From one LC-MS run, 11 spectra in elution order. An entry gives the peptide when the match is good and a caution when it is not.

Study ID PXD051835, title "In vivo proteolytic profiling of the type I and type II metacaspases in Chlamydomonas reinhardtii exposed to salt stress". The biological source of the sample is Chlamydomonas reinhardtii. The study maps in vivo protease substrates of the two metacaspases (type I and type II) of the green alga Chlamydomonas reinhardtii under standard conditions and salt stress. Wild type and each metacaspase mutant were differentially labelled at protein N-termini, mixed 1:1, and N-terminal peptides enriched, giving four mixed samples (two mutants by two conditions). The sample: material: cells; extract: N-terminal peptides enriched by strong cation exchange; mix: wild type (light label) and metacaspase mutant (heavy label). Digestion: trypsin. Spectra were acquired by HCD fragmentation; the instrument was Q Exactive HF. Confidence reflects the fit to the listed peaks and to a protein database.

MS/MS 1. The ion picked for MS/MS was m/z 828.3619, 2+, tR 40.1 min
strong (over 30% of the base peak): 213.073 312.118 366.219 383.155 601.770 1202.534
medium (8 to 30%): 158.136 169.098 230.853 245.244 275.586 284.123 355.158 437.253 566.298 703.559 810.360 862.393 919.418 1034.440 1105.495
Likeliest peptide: [Gln->pyro-Glu]-QEAAAPADGGQDTAAGSR
Confidence: good, 90%
Modifications: cyclisation to pyroglutamate on the N-terminus
Source protein: Helicase C-terminal domain-containing protein (CHLRE_06g287950v5, A0A2K3DQ37)
Residues the ladder does not order: Q1-A3, G10-R18
Interpreted peaks: int(AP) = 169.098; a3 = 284.123; b3 = 312.118; a4 = 355.158; b4 = 383.155; y13++ = 601.770; y9 = 862.393; y10 = 919.418; y11 = 1034.440; y12 = 1105.495; y13 = 1202.534

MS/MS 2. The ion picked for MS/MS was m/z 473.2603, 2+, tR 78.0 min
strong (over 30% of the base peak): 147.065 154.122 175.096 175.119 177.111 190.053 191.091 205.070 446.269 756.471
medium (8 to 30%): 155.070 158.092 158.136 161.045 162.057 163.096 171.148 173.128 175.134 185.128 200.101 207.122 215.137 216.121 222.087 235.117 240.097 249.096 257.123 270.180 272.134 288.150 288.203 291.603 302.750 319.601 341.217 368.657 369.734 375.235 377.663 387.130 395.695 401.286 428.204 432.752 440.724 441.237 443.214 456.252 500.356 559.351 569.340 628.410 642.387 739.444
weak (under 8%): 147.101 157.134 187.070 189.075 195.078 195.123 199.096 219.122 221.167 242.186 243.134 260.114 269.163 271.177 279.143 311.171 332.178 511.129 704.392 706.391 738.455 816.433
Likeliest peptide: [Acetyl]-M[Oxidation]QQVLIR
Confidence: good, 95%
Modifications: acetylation on the N-terminus and oxidation on M1
Source protein: SCP2 domain-containing protein (CHLRE_14g633550v5, A8IUL9)
Residues the ladder does not order: none
Interpreted peaks: y1-NH3 = 158.092; a1 = 162.057; y1 = 175.119; b1 = 190.053; y2-NH3 = 271.177; y2 = 288.203; int(QVL) = 341.217; y3 = 401.286; y4 = 500.356; y5 = 628.410; y6-NH3 = 739.444; y6 = 756.471

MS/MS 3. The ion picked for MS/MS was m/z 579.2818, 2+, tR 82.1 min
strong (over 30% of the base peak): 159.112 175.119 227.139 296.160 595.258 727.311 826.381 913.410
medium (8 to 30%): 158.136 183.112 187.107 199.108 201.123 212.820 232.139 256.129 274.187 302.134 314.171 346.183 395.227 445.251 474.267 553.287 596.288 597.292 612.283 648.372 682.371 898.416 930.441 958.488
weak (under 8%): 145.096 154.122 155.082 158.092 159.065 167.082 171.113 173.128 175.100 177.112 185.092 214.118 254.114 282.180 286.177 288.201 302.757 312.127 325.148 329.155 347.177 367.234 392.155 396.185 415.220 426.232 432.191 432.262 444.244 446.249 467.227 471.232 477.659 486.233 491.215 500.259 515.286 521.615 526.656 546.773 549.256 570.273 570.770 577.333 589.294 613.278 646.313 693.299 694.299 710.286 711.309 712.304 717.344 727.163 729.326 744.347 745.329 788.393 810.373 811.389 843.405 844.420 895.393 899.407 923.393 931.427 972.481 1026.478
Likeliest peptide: unassigned

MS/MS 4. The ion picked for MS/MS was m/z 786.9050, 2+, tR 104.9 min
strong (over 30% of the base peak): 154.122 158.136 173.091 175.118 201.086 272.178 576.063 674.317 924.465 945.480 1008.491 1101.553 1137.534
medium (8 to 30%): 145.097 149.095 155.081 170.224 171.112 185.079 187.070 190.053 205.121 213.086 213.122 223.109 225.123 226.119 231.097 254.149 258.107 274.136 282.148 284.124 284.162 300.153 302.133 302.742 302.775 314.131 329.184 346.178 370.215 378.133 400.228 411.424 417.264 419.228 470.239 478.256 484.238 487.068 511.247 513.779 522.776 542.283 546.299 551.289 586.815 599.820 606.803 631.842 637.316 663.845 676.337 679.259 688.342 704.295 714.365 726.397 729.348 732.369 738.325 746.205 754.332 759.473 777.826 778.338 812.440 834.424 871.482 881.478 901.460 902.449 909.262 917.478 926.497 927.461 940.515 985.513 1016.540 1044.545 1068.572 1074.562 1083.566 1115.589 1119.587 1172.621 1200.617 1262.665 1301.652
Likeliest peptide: no peptide assigned

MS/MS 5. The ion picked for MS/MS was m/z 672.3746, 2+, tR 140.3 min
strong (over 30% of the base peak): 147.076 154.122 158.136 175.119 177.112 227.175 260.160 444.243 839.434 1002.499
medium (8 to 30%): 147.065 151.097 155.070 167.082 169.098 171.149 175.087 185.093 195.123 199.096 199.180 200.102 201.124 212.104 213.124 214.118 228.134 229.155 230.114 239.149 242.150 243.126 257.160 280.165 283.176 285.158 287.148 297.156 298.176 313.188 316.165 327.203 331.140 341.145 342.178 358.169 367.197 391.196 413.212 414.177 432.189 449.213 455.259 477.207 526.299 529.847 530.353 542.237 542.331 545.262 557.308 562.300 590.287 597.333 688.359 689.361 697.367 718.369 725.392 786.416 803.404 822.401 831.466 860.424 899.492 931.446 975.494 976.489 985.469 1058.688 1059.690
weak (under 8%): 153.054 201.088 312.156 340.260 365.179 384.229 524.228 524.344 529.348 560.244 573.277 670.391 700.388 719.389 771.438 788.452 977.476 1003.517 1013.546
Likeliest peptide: AAAAGALAQNYIIP
Confidence: good, 90%
Modifications: none
Source protein: Methyltransferase FkbM domain-containing protein (CHLRE_12g488550v5, A0A2K3D290)
Residues the ladder does not order: I13-P14
Interpreted peaks: b3 = 214.118; y2 = 229.155; a4 = 257.160; b4 = 285.158; b5 = 342.178; b6 = 413.212; b7 = 526.299; b8 = 597.333; b9 = 725.392; b10-NH3 = 822.401; b10 = 839.434; b11-NH3 = 985.469; b11 = 1002.499

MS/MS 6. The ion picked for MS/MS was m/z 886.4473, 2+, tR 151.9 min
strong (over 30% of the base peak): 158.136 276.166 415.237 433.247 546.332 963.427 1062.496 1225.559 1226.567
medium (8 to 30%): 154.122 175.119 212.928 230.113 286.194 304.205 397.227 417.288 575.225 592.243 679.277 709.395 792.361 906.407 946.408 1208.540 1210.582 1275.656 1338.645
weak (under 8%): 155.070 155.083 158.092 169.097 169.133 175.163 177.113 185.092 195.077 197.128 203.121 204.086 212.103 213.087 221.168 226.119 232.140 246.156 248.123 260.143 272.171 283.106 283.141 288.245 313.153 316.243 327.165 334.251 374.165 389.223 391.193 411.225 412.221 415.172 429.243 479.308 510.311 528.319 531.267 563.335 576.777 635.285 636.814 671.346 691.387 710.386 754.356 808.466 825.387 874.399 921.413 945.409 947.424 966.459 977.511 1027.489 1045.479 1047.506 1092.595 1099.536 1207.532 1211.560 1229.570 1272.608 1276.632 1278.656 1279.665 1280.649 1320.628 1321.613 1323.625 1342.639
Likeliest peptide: no peptide assigned

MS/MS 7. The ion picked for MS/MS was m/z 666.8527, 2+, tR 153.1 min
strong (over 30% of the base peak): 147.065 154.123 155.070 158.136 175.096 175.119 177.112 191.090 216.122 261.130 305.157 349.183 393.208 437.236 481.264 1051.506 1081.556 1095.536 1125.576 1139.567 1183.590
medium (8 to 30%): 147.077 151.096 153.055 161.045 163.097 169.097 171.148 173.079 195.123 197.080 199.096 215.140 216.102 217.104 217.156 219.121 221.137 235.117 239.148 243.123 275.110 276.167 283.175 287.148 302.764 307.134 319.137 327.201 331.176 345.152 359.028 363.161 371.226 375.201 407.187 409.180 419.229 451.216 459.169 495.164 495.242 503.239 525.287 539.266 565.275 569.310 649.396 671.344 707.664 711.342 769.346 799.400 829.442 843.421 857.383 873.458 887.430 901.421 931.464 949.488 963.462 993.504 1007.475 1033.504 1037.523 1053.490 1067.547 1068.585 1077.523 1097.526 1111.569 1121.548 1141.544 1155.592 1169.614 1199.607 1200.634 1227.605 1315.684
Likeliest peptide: unidentified

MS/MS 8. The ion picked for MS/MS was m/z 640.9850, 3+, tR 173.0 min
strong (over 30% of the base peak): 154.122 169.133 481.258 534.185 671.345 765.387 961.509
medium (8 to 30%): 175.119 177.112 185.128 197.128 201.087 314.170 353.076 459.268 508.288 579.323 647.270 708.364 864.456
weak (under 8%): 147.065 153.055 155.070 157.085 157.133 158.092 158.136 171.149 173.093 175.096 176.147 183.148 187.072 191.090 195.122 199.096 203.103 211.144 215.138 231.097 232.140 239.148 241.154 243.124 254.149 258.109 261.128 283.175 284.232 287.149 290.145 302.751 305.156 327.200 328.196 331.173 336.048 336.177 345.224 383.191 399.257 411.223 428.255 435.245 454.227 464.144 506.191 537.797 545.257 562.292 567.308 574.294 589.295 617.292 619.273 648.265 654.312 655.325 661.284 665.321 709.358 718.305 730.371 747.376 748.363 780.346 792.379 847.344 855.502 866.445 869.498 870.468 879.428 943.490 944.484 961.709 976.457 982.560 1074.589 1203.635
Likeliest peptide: unidentified

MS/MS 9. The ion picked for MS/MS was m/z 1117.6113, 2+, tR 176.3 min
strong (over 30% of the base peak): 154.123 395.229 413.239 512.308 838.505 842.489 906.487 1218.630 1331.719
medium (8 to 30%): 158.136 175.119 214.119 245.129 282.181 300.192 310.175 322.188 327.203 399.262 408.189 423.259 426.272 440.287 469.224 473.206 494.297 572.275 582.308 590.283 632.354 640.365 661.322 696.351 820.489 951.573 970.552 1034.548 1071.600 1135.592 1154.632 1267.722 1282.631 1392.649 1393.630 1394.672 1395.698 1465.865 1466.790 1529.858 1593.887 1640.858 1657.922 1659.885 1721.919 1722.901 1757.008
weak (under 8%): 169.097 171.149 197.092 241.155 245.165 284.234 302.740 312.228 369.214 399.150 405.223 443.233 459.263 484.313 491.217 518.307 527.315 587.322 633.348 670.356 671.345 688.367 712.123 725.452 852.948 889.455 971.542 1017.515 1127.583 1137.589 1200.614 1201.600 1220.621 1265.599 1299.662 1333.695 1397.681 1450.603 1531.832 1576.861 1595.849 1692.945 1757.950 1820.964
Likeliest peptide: no confident match

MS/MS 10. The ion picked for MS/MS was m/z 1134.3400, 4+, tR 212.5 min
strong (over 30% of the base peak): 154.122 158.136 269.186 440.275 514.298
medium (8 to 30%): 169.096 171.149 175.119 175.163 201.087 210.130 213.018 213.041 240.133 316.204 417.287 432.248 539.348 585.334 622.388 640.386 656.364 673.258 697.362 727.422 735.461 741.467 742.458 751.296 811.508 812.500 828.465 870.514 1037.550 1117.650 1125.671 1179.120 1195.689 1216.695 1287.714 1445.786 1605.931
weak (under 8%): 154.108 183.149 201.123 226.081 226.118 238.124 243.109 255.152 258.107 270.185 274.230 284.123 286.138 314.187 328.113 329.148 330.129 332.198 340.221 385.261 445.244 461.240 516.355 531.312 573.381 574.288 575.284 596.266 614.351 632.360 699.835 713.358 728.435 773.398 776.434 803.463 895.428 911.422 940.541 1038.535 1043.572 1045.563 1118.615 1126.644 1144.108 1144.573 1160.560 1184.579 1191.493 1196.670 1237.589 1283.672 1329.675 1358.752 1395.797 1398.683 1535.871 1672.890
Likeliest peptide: no reliable match

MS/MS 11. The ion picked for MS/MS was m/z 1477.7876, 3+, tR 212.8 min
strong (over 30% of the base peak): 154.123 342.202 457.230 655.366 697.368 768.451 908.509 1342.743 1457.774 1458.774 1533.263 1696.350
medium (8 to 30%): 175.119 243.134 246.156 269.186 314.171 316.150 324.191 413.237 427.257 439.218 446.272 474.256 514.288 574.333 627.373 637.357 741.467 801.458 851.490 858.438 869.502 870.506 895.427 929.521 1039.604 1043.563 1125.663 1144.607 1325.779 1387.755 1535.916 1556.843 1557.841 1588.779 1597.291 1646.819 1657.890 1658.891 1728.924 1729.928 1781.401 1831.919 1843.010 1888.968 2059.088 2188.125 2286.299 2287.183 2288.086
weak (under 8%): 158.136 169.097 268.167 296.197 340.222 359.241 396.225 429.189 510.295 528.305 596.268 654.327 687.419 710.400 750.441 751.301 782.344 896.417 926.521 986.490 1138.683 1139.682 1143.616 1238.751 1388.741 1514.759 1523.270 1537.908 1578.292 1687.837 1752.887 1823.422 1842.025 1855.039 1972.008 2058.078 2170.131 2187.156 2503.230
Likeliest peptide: unknown